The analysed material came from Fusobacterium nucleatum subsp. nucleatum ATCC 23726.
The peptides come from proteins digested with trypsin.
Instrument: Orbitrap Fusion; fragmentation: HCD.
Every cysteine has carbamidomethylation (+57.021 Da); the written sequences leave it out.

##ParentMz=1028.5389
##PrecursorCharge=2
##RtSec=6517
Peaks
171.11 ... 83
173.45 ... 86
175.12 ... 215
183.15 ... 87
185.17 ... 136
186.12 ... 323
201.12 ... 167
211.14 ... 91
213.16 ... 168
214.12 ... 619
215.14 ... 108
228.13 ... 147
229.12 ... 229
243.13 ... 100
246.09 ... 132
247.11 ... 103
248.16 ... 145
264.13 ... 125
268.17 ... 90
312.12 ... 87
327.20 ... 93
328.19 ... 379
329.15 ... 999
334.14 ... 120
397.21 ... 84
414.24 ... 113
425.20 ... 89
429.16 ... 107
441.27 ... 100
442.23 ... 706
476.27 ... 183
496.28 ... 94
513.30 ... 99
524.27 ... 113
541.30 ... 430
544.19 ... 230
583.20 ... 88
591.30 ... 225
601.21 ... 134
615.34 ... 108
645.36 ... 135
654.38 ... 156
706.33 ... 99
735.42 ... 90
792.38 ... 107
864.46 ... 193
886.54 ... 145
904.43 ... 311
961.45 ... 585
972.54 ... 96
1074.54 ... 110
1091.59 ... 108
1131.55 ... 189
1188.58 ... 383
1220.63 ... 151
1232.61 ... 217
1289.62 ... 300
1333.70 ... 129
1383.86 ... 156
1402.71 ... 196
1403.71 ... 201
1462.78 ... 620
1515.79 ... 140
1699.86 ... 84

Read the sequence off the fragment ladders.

The neutral mass is 2055.063 Da for the 2+ precursor at m/z 1028.5389.

The y series is read from the C-terminus and starts from water plus a proton (19.018):
y2 248.16: +229.14 = a gap (could be K + T, in either order)
y4 476.27: +228.11 = a gap (could be D + L/I, or E + V, or M + P, in either order)
y5 591.30: +115.03 = D
y6 706.33: +115.03 = D
y8 904.43: +198.10 = a gap (could be P + T, in either order)
y9 961.45: +57.02 = G
y10 1074.54: +113.09 = L/I
y11 1131.55: +57.01 = G
y12 1188.58: +57.03 = G
y13 1289.62: +101.04 = T
y14 1402.71: +113.09 = L/I
y15 1515.79: +113.08 = L/I
Spacing between the final y ion and MH+: 540.28 = residues left unassigned

For the b series, read from the N-terminus and start from a proton (1.007):
b2 214.12: +213.11 = a gap (could be G + R, or N + V, in either order)
b3 329.15: +115.03 = D
b4 442.23: +113.08 = L/I
b5 541.30: +99.07 = V
b6 654.38: +113.08 = L/I

So far the sequence reads {213.11}DLVLLTGGLG{198.10}DD{228.11}{229.14}, with masses in place of the unread parts. I and L are not distinguished.

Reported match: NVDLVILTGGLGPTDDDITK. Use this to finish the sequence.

213.11: NV, 213.111 by calculation
198.10: PT, 198.100 by calculation
228.11: DI, 228.111 by calculation
229.14: TK, 229.143 by calculation
Its calculated mass is 2055.074 Da, and the precursor gives 2055.063.

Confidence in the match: strong, 90%
Fragment matches: 171.11 (internal GL), 185.17 (internal LV-CO), 186.12 (a2), 201.12 (internal DL-CO), 213.16 (internal LV), 214.12 (b2), 215.14 (internal LT), 228.13 (internal GGL), 229.12 (internal DL), 248.16 (y2), 268.17 (internal LGP), 312.12 (b3-NH3), 328.19 (internal VDL), 329.15 (b3), 414.24 (a4), 425.20 (b4-NH3), 429.16 (internal PTDD), 441.27 (internal DLVI), 442.23 (b4), 476.27 (y4), 513.30 (a5), 524.27 (b5-NH3), 541.30 (b5), 544.19 (internal PTDDD), 591.30 (y5), 654.38 (b6), 706.33 (y6), 904.43 (y8), 961.45 (y9), 1074.54 (y10), 1131.55 (y11), 1188.58 (y12), 1289.62 (y13), 1402.71 (y14), 1403.71 (y14 iso1), 1515.79 (y15)